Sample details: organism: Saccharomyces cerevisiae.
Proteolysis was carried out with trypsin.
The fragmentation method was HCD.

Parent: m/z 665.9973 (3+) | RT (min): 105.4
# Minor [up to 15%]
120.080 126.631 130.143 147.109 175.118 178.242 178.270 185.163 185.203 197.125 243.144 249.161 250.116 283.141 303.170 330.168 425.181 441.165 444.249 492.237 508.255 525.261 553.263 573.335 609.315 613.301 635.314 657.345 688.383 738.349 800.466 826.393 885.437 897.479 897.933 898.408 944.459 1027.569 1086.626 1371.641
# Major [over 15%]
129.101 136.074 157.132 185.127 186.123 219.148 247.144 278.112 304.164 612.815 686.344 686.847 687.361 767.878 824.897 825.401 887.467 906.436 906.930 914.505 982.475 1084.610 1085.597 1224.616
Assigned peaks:
| m/z | ion |
|---|---|
| 120.080 | Imm-F |
| 136.074 | Imm-Y |
| 157.132 | a2 |
| 175.118 | y1 |
| 185.127 | b2 |
| 243.144 | GGK internal |
| 425.181 | NYF internal |
| 609.315 | y4 |
| 612.815 | y10^2+ |
| 686.344 | y11^2+ |
| 686.847 | y11^2+ M+1 |
| 738.349 | y5 |
| 767.878 | y12^2+ |
| 824.897 | y13^2+ |
| 825.401 | y13^2+ M+1 |
| 885.437 | y6 |
| 906.436 | y14^2+ |
| 906.930 | y14^2+ M+1 |
| 982.475 | y7 |
| 1224.616 | y10 |
Best candidate: ALYNYFGGKPFETWFR - 99%
PTMs: none
Formula: C99H130N22O23
Error: +1.1 ppm
Explained intensity: 48%
Bonds covered: 10 of 15
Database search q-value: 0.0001
Measured neutral mass: 1994.970 Da